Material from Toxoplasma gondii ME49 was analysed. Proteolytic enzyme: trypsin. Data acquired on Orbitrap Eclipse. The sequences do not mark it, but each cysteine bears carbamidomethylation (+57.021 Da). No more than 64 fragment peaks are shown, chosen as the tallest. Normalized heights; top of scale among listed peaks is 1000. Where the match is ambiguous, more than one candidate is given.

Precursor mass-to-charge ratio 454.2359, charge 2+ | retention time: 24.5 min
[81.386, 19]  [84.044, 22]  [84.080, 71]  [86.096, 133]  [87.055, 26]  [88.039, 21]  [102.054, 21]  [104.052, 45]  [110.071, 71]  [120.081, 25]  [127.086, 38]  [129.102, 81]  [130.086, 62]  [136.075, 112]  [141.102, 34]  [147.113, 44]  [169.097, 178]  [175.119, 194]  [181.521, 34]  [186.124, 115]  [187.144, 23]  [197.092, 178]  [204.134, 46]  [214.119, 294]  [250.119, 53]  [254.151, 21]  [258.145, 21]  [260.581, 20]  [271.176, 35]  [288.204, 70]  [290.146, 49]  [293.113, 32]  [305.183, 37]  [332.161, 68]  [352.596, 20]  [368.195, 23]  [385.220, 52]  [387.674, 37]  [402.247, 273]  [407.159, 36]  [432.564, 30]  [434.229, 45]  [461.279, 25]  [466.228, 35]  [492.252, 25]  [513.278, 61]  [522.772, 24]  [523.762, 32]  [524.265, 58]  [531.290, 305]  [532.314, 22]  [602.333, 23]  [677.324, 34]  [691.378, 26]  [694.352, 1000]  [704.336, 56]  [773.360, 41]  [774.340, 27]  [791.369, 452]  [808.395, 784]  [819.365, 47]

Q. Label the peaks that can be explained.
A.
y1 +R: 175.119
y2 +L: 288.204
y3 +N: 402.247
y4 +E: 531.290
y5 +Y: 694.352
y6 +N: 808.395
b2 +VN: 214.119
y2-17: 271.176
y3-17: 385.220
y4-18: 513.278
y5-17: 677.324
y6-17: 791.369
b2-17: 197.092
a2: 186.124
internal YE: 293.113
internal NYE: 407.159
E-18 immonium: 84.044
L/I immonium: 86.096
N immonium: 87.055
E immonium: 102.054
Y immonium: 136.075

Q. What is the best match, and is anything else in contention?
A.
1. VNYENLR [99%]

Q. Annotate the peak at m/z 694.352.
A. The annotation at m/z 694.352 is y5, which stands for the last 5 residues (YENLR), charge 1+.